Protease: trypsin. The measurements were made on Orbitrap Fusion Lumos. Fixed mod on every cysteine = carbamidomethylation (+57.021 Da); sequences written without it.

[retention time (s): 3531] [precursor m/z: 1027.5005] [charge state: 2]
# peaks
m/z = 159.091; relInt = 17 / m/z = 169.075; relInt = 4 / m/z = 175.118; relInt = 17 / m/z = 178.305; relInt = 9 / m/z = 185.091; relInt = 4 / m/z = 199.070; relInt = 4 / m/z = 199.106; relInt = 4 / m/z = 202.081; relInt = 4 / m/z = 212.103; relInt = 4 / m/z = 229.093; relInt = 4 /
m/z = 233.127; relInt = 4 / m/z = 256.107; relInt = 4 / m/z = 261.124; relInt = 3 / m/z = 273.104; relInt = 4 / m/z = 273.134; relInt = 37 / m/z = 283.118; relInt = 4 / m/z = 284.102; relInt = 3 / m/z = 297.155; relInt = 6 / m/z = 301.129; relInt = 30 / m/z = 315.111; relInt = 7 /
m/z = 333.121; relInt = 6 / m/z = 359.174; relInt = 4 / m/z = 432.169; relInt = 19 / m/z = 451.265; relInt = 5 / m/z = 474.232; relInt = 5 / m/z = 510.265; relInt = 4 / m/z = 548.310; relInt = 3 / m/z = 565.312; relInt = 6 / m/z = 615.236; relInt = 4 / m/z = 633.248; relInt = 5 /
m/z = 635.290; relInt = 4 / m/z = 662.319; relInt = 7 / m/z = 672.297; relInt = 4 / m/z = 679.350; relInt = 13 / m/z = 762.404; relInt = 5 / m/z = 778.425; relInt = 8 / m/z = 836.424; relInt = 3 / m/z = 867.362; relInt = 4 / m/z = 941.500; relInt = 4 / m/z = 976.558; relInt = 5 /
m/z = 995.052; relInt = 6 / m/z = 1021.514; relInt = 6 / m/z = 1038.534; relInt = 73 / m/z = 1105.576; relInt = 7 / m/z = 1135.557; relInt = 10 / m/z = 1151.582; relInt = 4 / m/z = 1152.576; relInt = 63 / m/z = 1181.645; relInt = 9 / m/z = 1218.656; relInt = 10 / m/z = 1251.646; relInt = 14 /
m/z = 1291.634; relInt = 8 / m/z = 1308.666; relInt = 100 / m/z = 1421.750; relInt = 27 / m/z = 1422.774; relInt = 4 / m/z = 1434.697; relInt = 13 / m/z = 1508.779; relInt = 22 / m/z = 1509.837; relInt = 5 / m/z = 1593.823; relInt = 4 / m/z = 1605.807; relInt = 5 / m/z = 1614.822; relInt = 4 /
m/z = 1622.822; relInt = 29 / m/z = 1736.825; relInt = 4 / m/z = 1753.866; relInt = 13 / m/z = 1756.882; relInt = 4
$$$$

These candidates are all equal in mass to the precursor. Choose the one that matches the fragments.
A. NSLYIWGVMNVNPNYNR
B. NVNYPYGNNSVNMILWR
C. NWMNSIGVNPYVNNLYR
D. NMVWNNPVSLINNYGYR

Which one? C, NWMNSIGVNPYVNNLYR. Count of matched b and y ions: 2 for A, 1 for B, 16 for C and 2 for D.

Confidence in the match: 0.99
Assigned peaks: immonium W at 159.091; y1+ at 175.118; NS internal at 202.081; NP internal at 212.103; NN internal at 229.093; PY-CO internal at 233.127; PY internal at 261.124; a2+ at 273.134; b2-H2O+ at 283.118; b2-NH3+ at 284.102; b2+ at 301.129; MNS-H2O internal at 315.111; MNS internal at 333.121; b3+ at 432.169; y3+ at 451.265; VNPY internal at 474.232; y4+ at 565.312; b5-H2O+ at 615.236; b5+ at 633.248; y5-NH3+ at 662.319; y5+ at 679.350; y6+ at 778.425; y8-NH3+ at 1021.514; y8+ at 1038.534; y9-NH3+ at 1135.557; y9+ at 1152.576; y10+ at 1251.646; y11-NH3+ at 1291.634; y11+ at 1308.666; y12+ at 1421.750; y13+ at 1508.779; y14-NH3+ at 1605.807; y14+ at 1622.822; y15-NH3+ at 1736.825; y15+ at 1753.866